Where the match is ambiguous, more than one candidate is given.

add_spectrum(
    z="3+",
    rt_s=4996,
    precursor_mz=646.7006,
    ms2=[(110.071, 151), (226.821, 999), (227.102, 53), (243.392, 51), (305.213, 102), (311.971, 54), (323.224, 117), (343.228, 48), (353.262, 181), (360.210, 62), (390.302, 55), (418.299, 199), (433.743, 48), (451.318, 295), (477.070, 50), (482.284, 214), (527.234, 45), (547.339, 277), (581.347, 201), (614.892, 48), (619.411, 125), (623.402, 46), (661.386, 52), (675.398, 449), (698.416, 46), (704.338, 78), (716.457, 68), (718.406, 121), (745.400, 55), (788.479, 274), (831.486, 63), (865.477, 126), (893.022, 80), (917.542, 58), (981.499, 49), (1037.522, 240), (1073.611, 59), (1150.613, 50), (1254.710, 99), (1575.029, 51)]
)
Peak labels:
- y4, 482.284
- y5 +V, 581.347
- y6 +H, 718.406
- y7 +F, 865.477
- y9 +GD, 1037.522
- y10 +I, 1150.613
- b1 +(+304.21)-L, 418.299
- b2 +E, 547.339
- b3 +Q, 675.398
- b4 +L, 788.479
- b7 +IGD, 1073.611
- a1, 390.302
- H immonium, 110.071
- tag ion, 305.213
Putative peptide: (+304.21)-LEQLIGDFHVGHIR
Assignment confidence: secure
Calculated monoisotopic mass: 1937.0808 Da
Error: -0.4 ppm
Explained intensity: 46%
Bonds covered: 9 of 13
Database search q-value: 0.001
Protein match: ABC-type nitrate transporter, ATPase component (nrtD, Q6MPL0)
Residues: 117-130

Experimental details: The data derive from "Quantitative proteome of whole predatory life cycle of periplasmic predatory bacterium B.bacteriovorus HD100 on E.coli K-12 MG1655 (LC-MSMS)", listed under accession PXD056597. Organism: Bdellovibrio bacteriovorus HD100. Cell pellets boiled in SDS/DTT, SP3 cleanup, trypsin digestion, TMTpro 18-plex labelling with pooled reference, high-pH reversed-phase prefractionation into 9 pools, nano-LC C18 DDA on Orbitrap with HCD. Sample conditions: strain: HD100 and K-12 MG1655; material: cell pellet; genotype: wild type; medium: Ca/HEPES buffer. Digestion: trypsin. Instrument: Orbitrap Fusion Lumos.